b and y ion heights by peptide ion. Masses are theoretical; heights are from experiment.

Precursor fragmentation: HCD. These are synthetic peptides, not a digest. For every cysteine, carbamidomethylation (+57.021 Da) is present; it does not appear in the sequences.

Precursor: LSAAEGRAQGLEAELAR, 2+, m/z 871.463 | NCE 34
175.119 (401) y1
201.123 (130) b2
272.160 (67) b3
343.198 (57) b4
472.240 (63) b5
941.480 (452) b10
986.527 (59) y9
1054.564 (199) b11
1383.686 (999) b14

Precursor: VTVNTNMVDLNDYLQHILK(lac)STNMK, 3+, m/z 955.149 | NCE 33
147.113 (300) y1
201.123 (999) b2
278.153 (201) y2
300.192 (53) b3
392.196 (190) y3
414.235 (91) b4
493.244 (281) y4
515.282 (69) b5
572.313 (128) y9++
580.276 (844) y5
636.342 (81) y10++
692.884 (68) y11++
760.366 (83) b7
774.416 (156) y12++
780.392 (621) y6
831.930 (49) y13++
859.434 (47) b8
888.951 (262) y14++
893.476 (936) y7
1003.007 (601) y16++
1006.560 (557) y8
1052.541 (592) y17++
1118.061 (259) y18++
1143.619 (754) y9
1175.083 (211) y19++
1271.678 (316) y10
1282.628 (238) y21++
1384.762 (383) y11
1547.825 (270) y12
1662.852 (147) y13
1776.895 (164) y14

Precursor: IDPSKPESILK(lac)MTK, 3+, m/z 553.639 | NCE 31
147.113 (582) y1
229.118 (999) b2
248.160 (490) y2
346.704 (143) y5++
379.201 (282) y3
403.246 (85) y6++
484.258 (145) b9++
541.298 (28) b5
559.810 (141) y9++
579.317 (241) y4
623.857 (324) y10++
667.373 (81) y11++
692.401 (132) y5
715.900 (998) y12++
773.413 (205) y13++
805.485 (32) y6
892.517 (80) y7
967.509 (175) b9
1021.560 (81) y8
1118.613 (887) y9
1246.708 (16) y10
1333.740 (17) y11

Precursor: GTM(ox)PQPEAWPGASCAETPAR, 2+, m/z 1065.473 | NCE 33
175.119 (999) y1
306.112 (356) b3
444.257 (353) y4
531.223 (218) b5